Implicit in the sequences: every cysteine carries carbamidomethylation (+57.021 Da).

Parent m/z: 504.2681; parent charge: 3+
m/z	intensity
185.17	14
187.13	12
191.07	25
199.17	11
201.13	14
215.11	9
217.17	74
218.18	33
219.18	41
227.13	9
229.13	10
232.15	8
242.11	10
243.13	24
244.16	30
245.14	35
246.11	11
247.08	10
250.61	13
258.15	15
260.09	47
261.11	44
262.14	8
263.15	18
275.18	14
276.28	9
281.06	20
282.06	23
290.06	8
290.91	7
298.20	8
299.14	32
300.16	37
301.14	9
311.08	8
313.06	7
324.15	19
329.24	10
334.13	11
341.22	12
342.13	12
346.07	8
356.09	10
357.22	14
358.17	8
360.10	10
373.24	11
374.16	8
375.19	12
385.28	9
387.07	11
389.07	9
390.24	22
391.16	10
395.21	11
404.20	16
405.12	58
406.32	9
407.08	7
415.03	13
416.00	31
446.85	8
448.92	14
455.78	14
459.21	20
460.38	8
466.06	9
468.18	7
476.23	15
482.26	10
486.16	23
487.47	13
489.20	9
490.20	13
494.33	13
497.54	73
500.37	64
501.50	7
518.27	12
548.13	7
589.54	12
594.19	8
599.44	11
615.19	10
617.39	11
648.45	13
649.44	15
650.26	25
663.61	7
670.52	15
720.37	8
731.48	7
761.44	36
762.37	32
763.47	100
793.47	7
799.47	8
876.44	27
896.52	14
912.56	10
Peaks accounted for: y2 +QK (275.18); y4 +PQ (500.37); y5 +V (599.44); y5(2+) (300.16); y6 +A (670.52); y7 +E (799.47); y8 +P (896.52); y8(2+) (448.92); y9(2+) +P (497.54); y11(2+) +LA (589.54); y13(2+) +FD (720.37); b2 +AF (219.18); b3 +D (334.13); b5 +LA (518.27); b6 +P (615.19); b9 +PEA (912.56); b2-H2O (201.13); a2 (191.07); y4 M+1 (501.50)
Candidate sequences:
- AFDLAPPEAVPQQK, probability 99%
Modifications: none; Chemical formula: C69H107N17O21; Theoretical neutral mass: 1509.7827 Da; Precursor mass error: -0.2 ppm; Explained intensity: 23%; Source protein: Phosphopentomutase (Pgm2, Q7TSV4); Measured neutral mass: 1509.782 Da

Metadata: Organism of origin: Mus musculus. Experimental condition: material: oncogene-expressing (E1A, HRas G12V) mouse embryonic fibroblasts; genotype: control shRNA (Renilla); medium: DMEM with 10% FBS. Protease: trypsin. The measurements used Orbitrap Eclipse as the mass spectrometer and HCD for fragmentation. The fragment scans are low resolution (about ±0.5 m/z).